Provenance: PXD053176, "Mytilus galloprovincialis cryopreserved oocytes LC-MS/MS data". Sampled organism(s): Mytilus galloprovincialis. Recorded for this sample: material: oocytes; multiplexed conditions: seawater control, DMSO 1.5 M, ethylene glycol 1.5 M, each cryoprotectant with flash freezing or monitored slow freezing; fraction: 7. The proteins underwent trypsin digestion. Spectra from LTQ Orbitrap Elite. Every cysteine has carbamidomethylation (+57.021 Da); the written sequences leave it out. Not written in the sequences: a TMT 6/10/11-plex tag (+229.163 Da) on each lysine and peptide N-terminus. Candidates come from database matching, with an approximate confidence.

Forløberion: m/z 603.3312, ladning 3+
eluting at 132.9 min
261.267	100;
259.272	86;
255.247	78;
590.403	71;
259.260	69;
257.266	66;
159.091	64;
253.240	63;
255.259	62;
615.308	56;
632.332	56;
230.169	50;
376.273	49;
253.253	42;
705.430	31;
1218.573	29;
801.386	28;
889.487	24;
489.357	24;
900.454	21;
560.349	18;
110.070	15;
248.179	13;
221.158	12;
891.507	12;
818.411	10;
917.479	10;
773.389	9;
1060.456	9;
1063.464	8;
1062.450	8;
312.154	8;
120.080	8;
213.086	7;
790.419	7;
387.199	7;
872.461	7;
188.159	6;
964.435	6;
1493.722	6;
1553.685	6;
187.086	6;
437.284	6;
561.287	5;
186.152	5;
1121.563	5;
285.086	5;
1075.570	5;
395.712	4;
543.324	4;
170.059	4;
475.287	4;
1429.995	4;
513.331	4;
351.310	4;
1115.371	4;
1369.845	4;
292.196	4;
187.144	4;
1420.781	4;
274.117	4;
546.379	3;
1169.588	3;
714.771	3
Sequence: MRDWVWN[+0.9840]TLK (0.99)
Modified residues: deamidation on N7 | Monoisotopic mass: 1806.9857 Da | Matched intensity: 40% | Bonds covered: 7 of 9 | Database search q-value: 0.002 | Taxon: Mytilus galloprovincialis
Labelled peaks:
261.267	100 [n/a];
259.272	86 [n/a];
255.247	78 [n/a];
590.403	71 [y3];
259.260	69 [n/a];
257.266	66 [n/a];
159.091	64 [W immonium];
253.240	63 [n/a];
255.259	62 [n/a];
615.308	56 [b3-NH3];
632.332	56 [b3];
230.169	50 [intact tag];
376.273	49 [y1];
253.253	42 [n/a];
705.430	31 [y4];
1218.573	29 [b7];
801.386	28 [b4-NH3];
889.487	24 [a5];
489.357	24 [y2];
900.454	21 [b5-NH3];
560.349	18 [n/a];
110.070	15 [n/a];
248.179	13 [n/a];
221.158	12 [n/a];
891.507	12 [y5];
818.411	10 [b4];
917.479	10 [b5];
773.389	9 [n/a];
1060.456	9 [n/a];
1063.464	8 [n/a];
1062.450	8 [n/a];
312.154	8 [n/a];
120.080	8 [n/a];
213.086	7 [n/a];
790.419	7 [a4];
387.199	7 [n/a];
872.461	7 [n/a];
188.159	6 [n/a];
964.435	6 [n/a];
1493.722	6 [n/a];
1553.685	6 [n/a];
187.086	6 [n/a];
437.284	6 [n/a];
561.287	5 [n/a];
186.152	5 [n/a];
1121.563	5 [n/a];
285.086	5 [n/a];
1075.570	5 [n/a];
395.712	4 [n/a];
543.324	4 [n/a];
170.059	4 [n/a];
475.287	4 [n/a];
1429.995	4 [n/a];
513.331	4 [n/a];
351.310	4 [n/a];
1115.371	4 [n/a];
1369.845	4 [n/a];
292.196	4 [n/a];
187.144	4 [n/a];
1420.781	4 [n/a];
274.117	4 [n/a];
546.379	3 [n/a];
1169.588	3 [n/a];
714.771	3 [n/a]